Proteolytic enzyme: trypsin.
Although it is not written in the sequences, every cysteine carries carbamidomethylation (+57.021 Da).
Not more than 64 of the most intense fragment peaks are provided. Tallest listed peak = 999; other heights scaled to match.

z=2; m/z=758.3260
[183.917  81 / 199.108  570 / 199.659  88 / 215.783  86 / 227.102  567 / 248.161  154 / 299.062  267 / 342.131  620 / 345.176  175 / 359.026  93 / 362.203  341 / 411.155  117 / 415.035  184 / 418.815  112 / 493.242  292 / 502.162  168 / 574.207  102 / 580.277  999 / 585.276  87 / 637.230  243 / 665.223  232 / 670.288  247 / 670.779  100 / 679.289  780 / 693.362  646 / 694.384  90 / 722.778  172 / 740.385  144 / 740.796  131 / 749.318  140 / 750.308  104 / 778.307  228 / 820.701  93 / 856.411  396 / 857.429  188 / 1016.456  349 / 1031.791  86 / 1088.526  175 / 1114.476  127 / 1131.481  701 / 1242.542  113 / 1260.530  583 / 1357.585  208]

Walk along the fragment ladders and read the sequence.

In neutral form, the 2+ precursor at m/z 758.3260 has a mass of 1514.637 Da.

y ions, from the C-terminus, starting at water plus a proton (19.018):
y2 248.161: +229.143 = a mass that would fit K + T
y3 362.203: +114.042 = N
y4 493.242: +131.039 = M
y5 580.277: +87.035 = S
y6 693.362: +113.085 = L/I
y7 856.411: +163.049 = Y
y8 1016.456: +160.045 = C(+57.02)
y9 1131.481: +115.025 = D
y10 1260.530: +129.049 = E
y11 1357.585: +97.055 = P
What is left from the last y ion to MH+: 158.06 = a mass that would fit A + S, or G + T

Result: {158.06}PEDCYLSMN{229.143}, incomplete where a mass is shown. Each L may be isoleucine.

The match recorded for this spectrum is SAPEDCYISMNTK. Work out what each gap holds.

- SA: calculated 158.069, observed 158.06
- TK: calculated 229.143, observed 229.143
Its calculated mass is 1514.638 Da, and the precursor gives 1514.637.

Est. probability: 99%
Peak identities: 199.11 PE-CO internal | 227.10 PE internal | 248.16 y2 | 342.13 PED internal | 345.18 y3-NH3 | 362.20 y3 | 493.24 y4 | 502.16 PEDC internal | 580.28 y5 | 665.22 PEDCY internal | 670.29 y11-H2O 2+ | 670.78 y11-NH3 2+ | 679.29 y11 2+ | 693.36 y6 | 749.32 p-H2O 2+ | 778.31 PEDCYI internal | 856.41 y7 | 1016.46 y8 | 1114.48 y9-NH3 | 1131.48 y9 | 1260.53 y10 | 1357.59 y11